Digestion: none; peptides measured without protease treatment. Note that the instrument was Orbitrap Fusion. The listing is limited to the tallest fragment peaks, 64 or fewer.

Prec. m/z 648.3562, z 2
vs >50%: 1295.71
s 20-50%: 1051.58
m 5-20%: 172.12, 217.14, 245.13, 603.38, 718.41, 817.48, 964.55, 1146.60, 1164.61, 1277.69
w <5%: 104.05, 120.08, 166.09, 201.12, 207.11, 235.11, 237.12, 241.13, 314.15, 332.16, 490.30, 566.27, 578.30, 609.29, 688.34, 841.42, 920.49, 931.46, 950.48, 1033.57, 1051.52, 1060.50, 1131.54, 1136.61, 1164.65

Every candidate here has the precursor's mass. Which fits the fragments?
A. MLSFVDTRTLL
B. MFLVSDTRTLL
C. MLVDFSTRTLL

Candidate A. Counting the matched b and y ions gives 11 for A, 7 for B and 7 for C.

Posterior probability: 0.99
Assignments:
mz,ion
104.05,Imm-M
120.08,Imm-F
201.12,int LS
207.11,int SF-CO
217.14,a2+
235.11,int SF
245.13,b2+
314.15,b3-H2O+
332.16,b3+
578.30,b5+
603.38,y5+
718.41,y6+
817.48,y7+
950.48,b8+
964.55,y8+
1033.57,y9-H2O+
1051.52,b9+
1051.58,y9+
1136.61,a10+
1146.60,b10-H2O+
1164.61,b10+
1295.71,precursor+